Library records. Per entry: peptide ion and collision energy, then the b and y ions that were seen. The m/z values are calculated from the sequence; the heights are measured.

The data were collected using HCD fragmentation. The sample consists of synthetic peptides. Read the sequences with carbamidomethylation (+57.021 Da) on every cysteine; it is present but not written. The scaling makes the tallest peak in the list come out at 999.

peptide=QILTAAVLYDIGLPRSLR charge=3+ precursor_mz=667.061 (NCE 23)
242.150 [290] "b2"
355.234 [90] "b3"
371.240 [50] "y6^2+"
399.751 [20] "y7^2+"
456.282 [160] "b4"
513.806 [50] "y9^2+"
527.319 [20] "b5"
595.338 [270] "y10^2+"
598.356 [20] "b6"
651.880 [589] "y11^2+"
701.414 [569] "y12^2+"
736.933 [809] "y13^2+"
772.451 [639] "y14^2+"
822.975 [679] "y15^2+"
879.517 [999] "y16^2+"
911.578 [20] "y8"
936.059 [30] "y17^2+"

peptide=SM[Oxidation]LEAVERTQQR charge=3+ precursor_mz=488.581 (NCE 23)
235.075 [150] "b2"
348.159 [40] "b3"
409.217 [20] "y6^2+"
458.752 [30] "y7^2+"
477.201 [10] "b4"
494.270 [130] "y8^2+"
558.791 [300] "y9^2+"
615.333 [999] "y10^2+"
688.851 [20] "y11^2+"

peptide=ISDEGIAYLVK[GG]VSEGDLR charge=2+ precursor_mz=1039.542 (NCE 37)
175.119 [150] "y1"
201.123 [50] "b2"
288.203 [999] "y2"
316.150 [60] "b3"
403.230 [30] "y3"
445.193 [20] "b4"
460.251 [160] "y4"
502.214 [210] "b5"
589.294 [60] "y5"
676.326 [300] "y6"
686.336 [30] "b7"
775.394 [270] "y7"
849.399 [40] "b8"
1017.532 [539] "y8"
1116.601 [599] "y9"
1229.685 [519] "y10"
1392.748 [549] "y11"
1463.785 [689] "y12"
1576.869 [60] "y13"
1633.891 [80] "y14"

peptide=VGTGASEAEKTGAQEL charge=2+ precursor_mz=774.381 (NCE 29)
132.102 [230] "y1"
157.097 [250] "b2"
258.145 [250] "b3"
261.145 [180] "y2"
315.166 [120] "b4"
386.203 [310] "b5"
389.203 [180] "y3"
460.240 [40] "y4"
473.235 [90] "b6"
580.283 [120] "b13^2+"
602.278 [120] "b7"
618.309 [210] "y6"
644.312 [150] "b14^2+"
673.315 [160] "b8"
696.336 [70] "y14^2+"
708.834 [310] "b15^2+"
724.847 [80] "y15^2+"
746.404 [599] "y7"
802.358 [170] "b9"
875.447 [519] "y8"
930.453 [110] "b10"
946.484 [889] "y9"
1031.500 [290] "b11"
1075.527 [460] "y10"
1088.522 [80] "b12"
1159.559 [270] "b13"
1162.559 [999] "y11"
1233.596 [280] "y12"
1287.618 [140] "b14"
1290.617 [270] "y13"
1391.665 [40] "y14"
1448.686 [60] "y15"